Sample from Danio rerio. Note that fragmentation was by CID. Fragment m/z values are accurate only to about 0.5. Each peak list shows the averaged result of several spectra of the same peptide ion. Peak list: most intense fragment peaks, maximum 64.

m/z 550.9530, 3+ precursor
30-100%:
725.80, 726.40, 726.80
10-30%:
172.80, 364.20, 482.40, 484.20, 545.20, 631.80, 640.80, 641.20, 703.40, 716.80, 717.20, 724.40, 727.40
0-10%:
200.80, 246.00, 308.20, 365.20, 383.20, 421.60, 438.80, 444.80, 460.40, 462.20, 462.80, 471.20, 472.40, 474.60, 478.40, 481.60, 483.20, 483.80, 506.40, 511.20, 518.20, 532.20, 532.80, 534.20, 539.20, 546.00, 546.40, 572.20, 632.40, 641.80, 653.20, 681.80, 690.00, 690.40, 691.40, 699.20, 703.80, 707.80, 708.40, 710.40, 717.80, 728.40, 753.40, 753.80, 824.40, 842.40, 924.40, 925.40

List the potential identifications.
TVAVHSDVDSSAVHVK
Match probability: 99%

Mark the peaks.
  725.80 y14 2+
  545.20 prec-H2O 3+
  640.80 y12 2+
  631.80 y12-H2O 2+
  716.80 y14-H2O 2+
  364.20 y7 2+
  482.40 y4
  703.40 b14 2+
  924.40 b9
  471.20 y9 2+
  842.40 y8
  383.20 y3
  690.40 y13 2+
  506.40 b10 2+
  925.40 b9 isotope

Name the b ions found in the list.
b9, b10 and b14.

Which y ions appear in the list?
y3, y4, y7, y8, y9, y12, y13 and y14.